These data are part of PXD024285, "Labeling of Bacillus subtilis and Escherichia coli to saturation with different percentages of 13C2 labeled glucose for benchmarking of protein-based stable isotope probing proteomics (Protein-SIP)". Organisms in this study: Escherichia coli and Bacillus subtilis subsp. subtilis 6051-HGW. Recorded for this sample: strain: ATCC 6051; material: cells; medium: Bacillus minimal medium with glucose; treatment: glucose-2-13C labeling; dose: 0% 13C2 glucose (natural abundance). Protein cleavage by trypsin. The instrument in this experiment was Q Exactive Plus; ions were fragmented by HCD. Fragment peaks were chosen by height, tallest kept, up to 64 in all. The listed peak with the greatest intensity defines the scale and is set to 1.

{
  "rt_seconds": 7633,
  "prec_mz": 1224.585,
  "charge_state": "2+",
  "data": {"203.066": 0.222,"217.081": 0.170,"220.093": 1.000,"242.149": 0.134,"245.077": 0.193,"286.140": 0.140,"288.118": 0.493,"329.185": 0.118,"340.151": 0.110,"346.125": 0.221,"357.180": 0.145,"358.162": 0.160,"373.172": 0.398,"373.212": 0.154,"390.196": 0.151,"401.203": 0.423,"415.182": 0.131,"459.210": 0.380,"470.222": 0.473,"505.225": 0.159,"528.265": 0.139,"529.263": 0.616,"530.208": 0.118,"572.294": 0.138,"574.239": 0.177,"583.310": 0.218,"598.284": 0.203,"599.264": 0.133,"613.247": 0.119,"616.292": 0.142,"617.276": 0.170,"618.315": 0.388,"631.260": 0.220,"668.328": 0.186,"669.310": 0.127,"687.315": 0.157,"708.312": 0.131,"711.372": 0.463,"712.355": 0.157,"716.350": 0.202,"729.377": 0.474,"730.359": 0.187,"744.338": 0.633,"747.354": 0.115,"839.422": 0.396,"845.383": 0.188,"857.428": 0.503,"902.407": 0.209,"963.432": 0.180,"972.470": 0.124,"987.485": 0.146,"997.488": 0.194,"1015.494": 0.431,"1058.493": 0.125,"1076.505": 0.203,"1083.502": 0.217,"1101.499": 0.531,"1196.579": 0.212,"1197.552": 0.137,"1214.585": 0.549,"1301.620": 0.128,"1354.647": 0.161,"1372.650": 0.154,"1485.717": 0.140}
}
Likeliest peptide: ATDLQSIQDEISALTDEIDGISN
ID confidence: confident, 99%
Also possible: none
Modifications: none | Theoretical neutral mass: 2447.1551 Da | Intensity explained: 69% | Cleavages seen: 17 of 22 | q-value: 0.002 | Source protein: Flagellin (hag, P02968) | Protein positions: 106-128 | Species: Bacillus subtilis | Precursor neutral mass: 2447.155 Da | Termini: one end was not made by the enzyme
Peak identities: 220.09 -> y2; 390.20 -> y4; 505.23 -> y5; 618.32 -> y6; 747.35 -> y7; 963.43 -> y9; 1076.51 -> y10; 288.12 -> b3; 401.20 -> b4; 529.26 -> b5; 616.29 -> b6; 729.38 -> b7; 857.43 -> b8; 972.47 -> b9; 1101.50 -> b10; 1214.59 -> b11; 1301.62 -> b12; 1372.65 -> b13; 1485.72 -> b14; 203.07 -> y2-NH3; 373.17 -> y4-NH3; 1058.49 -> y10-H2O; 598.28 -> b6-H2O; 599.26 -> b6-NH3; 711.37 -> b7-H2O; 712.36 -> b7-NH3; 839.42 -> b8-H2O; 1083.50 -> b10-H2O; 1196.58 -> b11-H2O; 1197.55 -> b11-NH3; 1354.65 -> b13-H2O; 217.08 -> internal TD; 242.15 -> internal LQ; 245.08 -> internal DE; 286.14 -> internal IDG; 340.15 -> internal DEI-H2O; 346.13 -> internal TDE; 358.16 -> internal DEI; 415.18 -> internal EIDG; 459.21 -> internal LTDE